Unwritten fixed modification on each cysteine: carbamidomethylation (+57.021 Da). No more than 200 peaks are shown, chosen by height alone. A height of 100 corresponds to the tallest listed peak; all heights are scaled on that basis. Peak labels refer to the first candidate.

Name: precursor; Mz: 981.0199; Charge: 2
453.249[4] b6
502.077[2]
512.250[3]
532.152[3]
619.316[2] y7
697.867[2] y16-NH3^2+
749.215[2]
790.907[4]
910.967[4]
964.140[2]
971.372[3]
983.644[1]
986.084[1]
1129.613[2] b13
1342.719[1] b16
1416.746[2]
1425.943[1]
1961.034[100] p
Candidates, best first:
  AAPAAAPRPAAPSAAATASAGGR	60%
  another sequence or form	40%
Neutral mass: 1960.025 Da

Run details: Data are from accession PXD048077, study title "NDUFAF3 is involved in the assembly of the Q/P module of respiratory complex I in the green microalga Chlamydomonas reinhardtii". Sample origin: Chlamydomonas reinhardtii. Recorded for this sample: material: purified mitochondria; extract: immunoprecipitation eluate. Proteins were digested with trypsin. The mass spectrometer used for acquisition was Q Exactive.